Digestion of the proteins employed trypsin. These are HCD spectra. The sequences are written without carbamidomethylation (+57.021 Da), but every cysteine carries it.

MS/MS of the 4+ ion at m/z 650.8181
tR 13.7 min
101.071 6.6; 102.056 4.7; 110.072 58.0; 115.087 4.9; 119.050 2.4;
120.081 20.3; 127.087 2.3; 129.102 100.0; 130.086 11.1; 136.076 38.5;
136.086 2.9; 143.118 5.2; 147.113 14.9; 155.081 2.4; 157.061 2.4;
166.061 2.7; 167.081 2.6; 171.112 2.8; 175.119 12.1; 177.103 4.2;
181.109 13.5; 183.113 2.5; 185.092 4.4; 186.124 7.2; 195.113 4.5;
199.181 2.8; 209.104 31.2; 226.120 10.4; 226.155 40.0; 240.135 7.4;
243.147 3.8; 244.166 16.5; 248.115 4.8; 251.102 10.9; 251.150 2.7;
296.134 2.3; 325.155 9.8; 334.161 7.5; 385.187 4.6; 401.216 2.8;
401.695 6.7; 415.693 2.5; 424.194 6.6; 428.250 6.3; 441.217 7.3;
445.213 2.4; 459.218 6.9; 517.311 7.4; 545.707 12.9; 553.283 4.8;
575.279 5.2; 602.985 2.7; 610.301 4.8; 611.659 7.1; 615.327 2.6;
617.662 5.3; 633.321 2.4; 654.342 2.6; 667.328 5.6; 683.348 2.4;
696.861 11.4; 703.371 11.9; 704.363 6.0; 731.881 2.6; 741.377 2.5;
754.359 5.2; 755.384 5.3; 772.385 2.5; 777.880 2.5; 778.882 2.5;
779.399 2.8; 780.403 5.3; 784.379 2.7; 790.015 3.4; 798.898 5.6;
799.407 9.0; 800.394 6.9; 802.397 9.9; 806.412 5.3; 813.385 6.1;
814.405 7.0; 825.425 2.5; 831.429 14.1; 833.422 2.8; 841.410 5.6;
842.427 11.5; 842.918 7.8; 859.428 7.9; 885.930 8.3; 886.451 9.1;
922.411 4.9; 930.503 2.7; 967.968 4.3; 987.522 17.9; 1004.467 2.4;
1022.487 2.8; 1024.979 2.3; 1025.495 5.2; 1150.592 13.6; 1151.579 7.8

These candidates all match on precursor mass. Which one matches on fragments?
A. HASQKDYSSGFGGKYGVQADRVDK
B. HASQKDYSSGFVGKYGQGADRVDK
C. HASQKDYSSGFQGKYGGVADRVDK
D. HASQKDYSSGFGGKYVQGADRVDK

HASQKDYSSGFGGKYGVQADRVDK, labeled A.

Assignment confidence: 99%
Fragment matches: 147.113 [y_1]; 181.109 [y_3++]; 517.311 [y_4]; 703.371 [y_6]; 831.429 [y_7]; 930.503 [y_8]; 987.522 [y_9]; 1150.592 [y_10]; 696.861 [y_13++]; 798.898 [y_15++]; 842.427 [y_16++]; 885.930 [y_17++]; 1024.979 [y_19++]; 209.104 [b_2]; 296.134 [b_3]; 424.194 [b_4]; 667.328 [b_6]; 334.161 [b_6++]; 415.693 [b_7++]; 459.218 [b_8++]; 129.102 [y_1-H2O]; 130.086 [y_1-NH3]; 814.405 [y_7-NH3]; 833.422 [y_16-H2O++]; 325.155 [b_6-H2O++]; 186.124 [internal GK]; 243.147 [internal GGK]; 251.102 [internal YS]; 101.071 [Q immonium]; 110.072 [H immonium]; 120.081 [F immonium]; 136.076 [Y immonium]; 799.407 [y_15++ iso1]